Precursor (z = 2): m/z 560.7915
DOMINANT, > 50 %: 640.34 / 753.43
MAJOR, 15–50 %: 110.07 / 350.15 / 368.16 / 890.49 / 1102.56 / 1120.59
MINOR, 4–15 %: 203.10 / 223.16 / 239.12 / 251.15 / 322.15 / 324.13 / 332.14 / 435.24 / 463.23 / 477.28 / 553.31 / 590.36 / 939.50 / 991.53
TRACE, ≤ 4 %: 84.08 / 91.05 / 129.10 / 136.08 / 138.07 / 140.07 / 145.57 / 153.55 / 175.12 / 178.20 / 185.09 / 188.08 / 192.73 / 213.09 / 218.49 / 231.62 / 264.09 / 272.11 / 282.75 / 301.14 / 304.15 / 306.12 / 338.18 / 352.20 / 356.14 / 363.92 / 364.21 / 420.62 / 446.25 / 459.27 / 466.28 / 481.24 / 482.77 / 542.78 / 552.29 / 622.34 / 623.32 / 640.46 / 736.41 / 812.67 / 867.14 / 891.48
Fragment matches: y2 +RY (338.18) | y3 +K (466.28) | y4 +S (553.31) | y5 +S (640.34) | y6 +L (753.43) | y7 +H (890.49) | y8 +T (991.53) | b3 +ETH (368.16) | b4 +L (481.24) | b8 (939.50) | y5-H2O (622.34) | y5-NH3 (623.32) | b2-H2O (213.09) | b3-H2O (350.15) | b4-H2O (463.23) | a2 (203.10) | internal HL-CO (223.16) | internal TH (239.12) | internal HL (251.15) | internal THL (352.20) | internal SSKR (459.27) | imm(K-NH3) (84.08) | imm(H) (110.07) | imm(Y) (136.08)
Sequences that fit:
1) ETHLSSKRY (prob. 99%)
Formula: C48H77N15O16
Precursor mass error: +1.0 ppm
Intensity explained: 73%
Backbone bonds with an ion: 8 of 8
Protein's organism: Homo sapiens
Measured neutral mass: 1119.568 Da
Order taken from the database: none

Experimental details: Organism: Homo sapiens. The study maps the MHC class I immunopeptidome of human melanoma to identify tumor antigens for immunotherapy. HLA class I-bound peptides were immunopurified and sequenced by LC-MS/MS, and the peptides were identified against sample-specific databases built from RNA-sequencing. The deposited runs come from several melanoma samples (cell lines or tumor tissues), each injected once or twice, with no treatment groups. The sample: extract: MHC class I immunoprecipitated peptides. Protease: none. Acquisition instrument: orbitrap.